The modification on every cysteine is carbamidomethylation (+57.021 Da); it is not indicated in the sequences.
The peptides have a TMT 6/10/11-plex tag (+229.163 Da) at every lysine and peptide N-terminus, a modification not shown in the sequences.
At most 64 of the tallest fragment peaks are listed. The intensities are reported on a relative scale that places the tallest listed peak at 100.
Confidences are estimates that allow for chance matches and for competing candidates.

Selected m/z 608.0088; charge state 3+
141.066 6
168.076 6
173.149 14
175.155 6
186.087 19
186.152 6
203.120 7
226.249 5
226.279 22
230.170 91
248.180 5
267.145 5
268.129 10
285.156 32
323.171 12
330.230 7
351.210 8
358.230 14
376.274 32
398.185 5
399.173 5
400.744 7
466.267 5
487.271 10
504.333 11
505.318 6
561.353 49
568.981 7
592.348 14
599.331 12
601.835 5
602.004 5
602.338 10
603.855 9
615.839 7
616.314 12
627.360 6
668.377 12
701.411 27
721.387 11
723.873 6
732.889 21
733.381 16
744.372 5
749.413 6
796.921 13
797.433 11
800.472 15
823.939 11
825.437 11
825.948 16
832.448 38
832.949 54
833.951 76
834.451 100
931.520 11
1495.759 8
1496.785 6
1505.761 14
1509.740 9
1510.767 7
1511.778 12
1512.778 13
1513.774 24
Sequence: QEEQKESEK
Assignment confidence: very high, 99%
Modified residues: only the fixed ones
Formula: C69[13C]12H135N16[15N]3O27
Precursor mass error: -2.3 ppm
Cleavages seen: 8 of 8
Protein match: Remodeling and spacing factor 1 (RSF1, Q96T23)
Residues: 244-252
Protein's organism: Homo sapiens
Marked peaks:
230.17,cleaved tag
330.23,a1
358.23,b1
376.27,y1
487.27,b2
505.32,y2
592.35,y3
602.00,precursor-H2O³⁺
602.34,precursor-NH3³⁺
603.86,y6²⁺
615.84,b6²⁺
616.31,b3
668.38,y7²⁺
721.39,y4
723.87,b8²⁺
732.89,y8²⁺
744.37,b4

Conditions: Taxon: Homo sapiens. Sample conditions: strain: SaOS-2; material: osteosarcoma cells; tmt mix: MST4 overexpression and empty vector control, three replicates each. Peptides were produced with trypsin as the protease. Spectra from Orbitrap Fusion, fragmentation method HCD.